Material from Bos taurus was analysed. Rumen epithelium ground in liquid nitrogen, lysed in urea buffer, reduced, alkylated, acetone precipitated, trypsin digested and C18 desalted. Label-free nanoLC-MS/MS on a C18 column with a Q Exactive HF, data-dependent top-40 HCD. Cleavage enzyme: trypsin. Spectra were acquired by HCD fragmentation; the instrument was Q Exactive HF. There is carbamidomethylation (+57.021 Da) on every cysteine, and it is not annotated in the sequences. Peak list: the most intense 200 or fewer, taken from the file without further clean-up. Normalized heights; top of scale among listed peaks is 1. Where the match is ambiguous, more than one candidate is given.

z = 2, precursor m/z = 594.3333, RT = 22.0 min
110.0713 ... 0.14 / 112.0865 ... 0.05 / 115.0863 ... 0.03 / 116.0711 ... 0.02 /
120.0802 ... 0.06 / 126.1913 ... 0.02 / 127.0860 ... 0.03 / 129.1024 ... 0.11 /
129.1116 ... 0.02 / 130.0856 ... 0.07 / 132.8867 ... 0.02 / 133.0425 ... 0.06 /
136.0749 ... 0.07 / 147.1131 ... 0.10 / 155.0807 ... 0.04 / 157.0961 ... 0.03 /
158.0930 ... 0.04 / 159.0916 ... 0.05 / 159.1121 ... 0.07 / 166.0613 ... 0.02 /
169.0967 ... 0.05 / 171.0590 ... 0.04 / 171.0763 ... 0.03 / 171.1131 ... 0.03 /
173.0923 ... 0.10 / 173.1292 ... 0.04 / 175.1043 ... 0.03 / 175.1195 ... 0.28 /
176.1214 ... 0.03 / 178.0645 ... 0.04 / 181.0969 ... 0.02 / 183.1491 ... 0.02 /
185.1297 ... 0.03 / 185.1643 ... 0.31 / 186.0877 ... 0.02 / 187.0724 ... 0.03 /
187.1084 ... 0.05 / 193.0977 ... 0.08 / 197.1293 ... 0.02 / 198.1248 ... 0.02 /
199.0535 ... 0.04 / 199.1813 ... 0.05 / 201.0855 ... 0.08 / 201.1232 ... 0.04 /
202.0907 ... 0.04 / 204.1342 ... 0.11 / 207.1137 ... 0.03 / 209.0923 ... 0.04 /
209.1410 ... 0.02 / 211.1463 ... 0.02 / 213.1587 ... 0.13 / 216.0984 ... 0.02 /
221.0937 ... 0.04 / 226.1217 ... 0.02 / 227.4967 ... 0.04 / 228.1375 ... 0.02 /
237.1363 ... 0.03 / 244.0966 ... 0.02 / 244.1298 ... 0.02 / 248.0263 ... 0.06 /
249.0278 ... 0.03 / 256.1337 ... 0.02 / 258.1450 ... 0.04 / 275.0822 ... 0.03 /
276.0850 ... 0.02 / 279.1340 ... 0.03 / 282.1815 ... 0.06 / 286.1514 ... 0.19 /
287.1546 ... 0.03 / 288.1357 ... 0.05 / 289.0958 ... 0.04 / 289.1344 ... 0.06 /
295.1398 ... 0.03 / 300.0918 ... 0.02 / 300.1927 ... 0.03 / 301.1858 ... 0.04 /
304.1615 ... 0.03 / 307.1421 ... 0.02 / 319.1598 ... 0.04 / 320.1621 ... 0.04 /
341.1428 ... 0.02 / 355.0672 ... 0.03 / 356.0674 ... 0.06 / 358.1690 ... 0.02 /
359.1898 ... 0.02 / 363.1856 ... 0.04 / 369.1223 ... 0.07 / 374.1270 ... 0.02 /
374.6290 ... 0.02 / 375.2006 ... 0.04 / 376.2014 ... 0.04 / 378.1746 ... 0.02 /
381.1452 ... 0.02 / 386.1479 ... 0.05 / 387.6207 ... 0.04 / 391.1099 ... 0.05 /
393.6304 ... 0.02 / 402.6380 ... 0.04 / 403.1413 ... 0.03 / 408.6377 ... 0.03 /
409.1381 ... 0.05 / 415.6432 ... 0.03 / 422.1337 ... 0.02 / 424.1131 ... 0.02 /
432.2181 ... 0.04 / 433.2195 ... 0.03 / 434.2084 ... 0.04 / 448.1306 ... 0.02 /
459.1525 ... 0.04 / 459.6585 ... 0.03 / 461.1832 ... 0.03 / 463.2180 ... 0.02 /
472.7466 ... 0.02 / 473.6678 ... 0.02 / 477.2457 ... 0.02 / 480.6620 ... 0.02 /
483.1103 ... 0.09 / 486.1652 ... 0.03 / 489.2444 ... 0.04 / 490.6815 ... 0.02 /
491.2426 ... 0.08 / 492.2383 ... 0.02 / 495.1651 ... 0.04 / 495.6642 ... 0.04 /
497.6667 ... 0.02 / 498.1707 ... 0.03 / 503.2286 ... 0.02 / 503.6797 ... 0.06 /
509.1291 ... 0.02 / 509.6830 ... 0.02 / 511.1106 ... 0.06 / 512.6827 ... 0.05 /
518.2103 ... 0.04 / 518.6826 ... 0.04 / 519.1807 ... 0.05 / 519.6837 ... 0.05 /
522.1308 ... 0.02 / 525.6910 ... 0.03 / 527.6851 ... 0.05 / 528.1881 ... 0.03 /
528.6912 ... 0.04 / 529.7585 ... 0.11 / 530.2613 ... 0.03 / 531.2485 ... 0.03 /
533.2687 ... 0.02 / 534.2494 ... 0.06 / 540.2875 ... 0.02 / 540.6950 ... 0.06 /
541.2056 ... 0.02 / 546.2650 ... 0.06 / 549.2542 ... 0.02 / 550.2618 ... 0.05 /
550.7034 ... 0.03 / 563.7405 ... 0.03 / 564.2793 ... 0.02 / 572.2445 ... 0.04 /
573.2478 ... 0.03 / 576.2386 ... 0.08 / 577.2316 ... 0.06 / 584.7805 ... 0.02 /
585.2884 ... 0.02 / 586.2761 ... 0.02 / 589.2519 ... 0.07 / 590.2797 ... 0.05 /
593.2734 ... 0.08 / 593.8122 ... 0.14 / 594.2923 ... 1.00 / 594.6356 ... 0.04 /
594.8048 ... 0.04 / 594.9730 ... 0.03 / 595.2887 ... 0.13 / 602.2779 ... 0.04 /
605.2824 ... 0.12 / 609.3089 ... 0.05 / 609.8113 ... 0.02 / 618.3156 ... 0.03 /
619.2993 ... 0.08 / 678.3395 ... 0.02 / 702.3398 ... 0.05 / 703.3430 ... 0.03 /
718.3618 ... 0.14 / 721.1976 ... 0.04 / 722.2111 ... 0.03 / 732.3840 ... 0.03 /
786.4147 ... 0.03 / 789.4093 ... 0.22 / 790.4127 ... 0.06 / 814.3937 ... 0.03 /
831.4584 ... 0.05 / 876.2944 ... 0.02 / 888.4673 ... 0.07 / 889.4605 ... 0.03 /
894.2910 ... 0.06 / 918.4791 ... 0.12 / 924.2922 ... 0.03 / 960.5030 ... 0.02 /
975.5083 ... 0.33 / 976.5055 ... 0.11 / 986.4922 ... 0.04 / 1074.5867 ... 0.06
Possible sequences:
  IVSVGIQGASEK (0.99)
Formula: C51H90N14O18; Monoisotopic mass: 1186.6558 Da; Error: -3.1 ppm; Intensity explained: 19%; Bonds covered: 9 of 11; Source protein: Collagen alpha-5(VI) chain (COL6A5, A0A3Q1LXW3); Species: Bos taurus; Observed mass: 1186.652 Da; Residues whose order the peaks leave open: G8-A9, S10-E11
Matched peaks: y(10) (975.5083), a(2) (185.1643), y(8) (789.4093), b(2) (213.1587), y(10)+i (976.5055), y(1)-H2O (129.1024), y(1) (147.1131), y(5) (491.2426), y(6) (619.2993), y(9) (888.4673), y(1)-NH3 (130.0856), y(11) (1074.5867), b(3)-H2O (282.1815), y(8)+i (790.4127), y(3) (363.1856), y(2)-H2O (258.1450), y(6)-NH3 (602.2779), y(7) (732.3840), b(3) (300.1927), int SVG (244.1298), int GAS (216.0984)
Probably mixed in: AAQSLLACGAAR, 2+, precursor 594.81. Ions: y(1) (175.1195), b(4) (358.1690), y(6) (605.2824), y(7) (718.3618), y(9) (918.4791)